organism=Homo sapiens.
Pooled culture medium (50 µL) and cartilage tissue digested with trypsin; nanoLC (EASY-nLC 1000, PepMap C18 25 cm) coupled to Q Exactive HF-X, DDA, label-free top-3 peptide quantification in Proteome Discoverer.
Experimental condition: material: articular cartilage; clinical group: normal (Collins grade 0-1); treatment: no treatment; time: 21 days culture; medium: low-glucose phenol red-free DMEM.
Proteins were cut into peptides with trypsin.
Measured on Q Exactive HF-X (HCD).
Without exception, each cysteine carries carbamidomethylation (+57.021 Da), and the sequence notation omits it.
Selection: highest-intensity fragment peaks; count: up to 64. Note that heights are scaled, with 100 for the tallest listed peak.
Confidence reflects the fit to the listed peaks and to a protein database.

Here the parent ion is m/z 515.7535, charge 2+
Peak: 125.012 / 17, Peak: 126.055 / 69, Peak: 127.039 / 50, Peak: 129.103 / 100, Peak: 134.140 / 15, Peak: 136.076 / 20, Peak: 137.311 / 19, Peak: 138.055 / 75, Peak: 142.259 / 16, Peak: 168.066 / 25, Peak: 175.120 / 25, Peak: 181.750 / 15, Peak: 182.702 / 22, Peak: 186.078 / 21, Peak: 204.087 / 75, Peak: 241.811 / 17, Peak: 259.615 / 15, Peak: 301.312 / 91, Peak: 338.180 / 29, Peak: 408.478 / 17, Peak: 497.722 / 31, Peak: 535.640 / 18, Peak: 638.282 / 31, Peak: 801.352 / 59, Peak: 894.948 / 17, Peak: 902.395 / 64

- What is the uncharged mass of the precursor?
  M = (m/z − 1.00728) × 2 = 1029.492 Da.

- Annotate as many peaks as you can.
  136.076  imm(Y)
175.120  y1
638.282  y6
801.352  y7
902.395  y8

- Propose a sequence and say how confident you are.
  {"KTYGGYQ(deam)GR": 0.90}

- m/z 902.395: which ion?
  What appears at m/z 902.395 is y8, namely the last 8 residues (TYGGYQGR), charge 1+.

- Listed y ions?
  y1, y6, y7 and y8.

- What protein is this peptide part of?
  Hyaluronan and proteoglycan link protein 1 (HAPLN1, P10915), residues 103 to 111.

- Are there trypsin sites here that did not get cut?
  1, located after K1.